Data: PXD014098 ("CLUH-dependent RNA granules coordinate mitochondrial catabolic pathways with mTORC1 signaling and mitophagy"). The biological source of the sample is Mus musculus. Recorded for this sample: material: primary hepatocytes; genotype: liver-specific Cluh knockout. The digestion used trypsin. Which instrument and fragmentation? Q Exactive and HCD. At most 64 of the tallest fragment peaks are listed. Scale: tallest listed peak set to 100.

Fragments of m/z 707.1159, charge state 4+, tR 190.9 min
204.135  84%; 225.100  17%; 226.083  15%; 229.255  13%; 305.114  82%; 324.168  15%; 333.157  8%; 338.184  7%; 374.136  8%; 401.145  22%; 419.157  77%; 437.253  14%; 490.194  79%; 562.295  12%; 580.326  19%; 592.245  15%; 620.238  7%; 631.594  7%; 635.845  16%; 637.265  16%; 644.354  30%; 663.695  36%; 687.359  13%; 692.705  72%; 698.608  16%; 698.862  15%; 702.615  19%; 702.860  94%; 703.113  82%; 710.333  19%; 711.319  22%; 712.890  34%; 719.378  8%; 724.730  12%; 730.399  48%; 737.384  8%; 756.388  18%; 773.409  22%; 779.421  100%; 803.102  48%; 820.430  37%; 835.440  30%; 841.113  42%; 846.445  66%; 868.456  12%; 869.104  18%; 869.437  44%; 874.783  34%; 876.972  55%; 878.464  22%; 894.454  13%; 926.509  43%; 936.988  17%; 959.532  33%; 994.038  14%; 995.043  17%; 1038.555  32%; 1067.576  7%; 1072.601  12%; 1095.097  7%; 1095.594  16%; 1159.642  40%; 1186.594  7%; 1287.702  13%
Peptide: (+27.99)-FENAFLSHVISQHQSLLGNIRSDGK, probability 0.75
Matched peaks:
204.135 → y(2)
225.100 → internal SH
305.114 → b(2)
324.168 → internal SHV
333.157 → internal NAF
338.184 → internal LSH
401.145 → b(3)-H2O
419.157 → b(3)
437.253 → internal LSHV
490.194 → b(4)
562.295 → y(5)
580.326 → y(11) 2+
620.238 → b(5)-NH3
635.845 → y(12)-NH3 2+
637.265 → b(5)
644.354 → y(12) 2+
663.695 → y(18) 3+
692.705 → y(19) 3+
702.615 → precursor-H2O 4+
702.860 → precursor-NH3 4+
703.113 → precursor-NH3 4+ 13C
712.890 → y(13) 2+
730.399 → y(20) 3+
779.421 → y(21) 3+
803.102 → y(22) 3+
820.430 → y(15) 2+
841.113 → y(23) 3+
846.445 → y(8)
868.456 → y(16)-NH3 2+
874.783 → b(23) 3+
876.972 → y(16) 2+
926.509 → y(17) 2+
959.532 → y(9)
995.043 → y(18) 2+
1038.555 → y(19) 2+
1095.097 → y(20) 2+
1095.594 → y(20) 2+ 13C
1159.642 → y(11)
1186.594 → b(10)
1287.702 → y(12)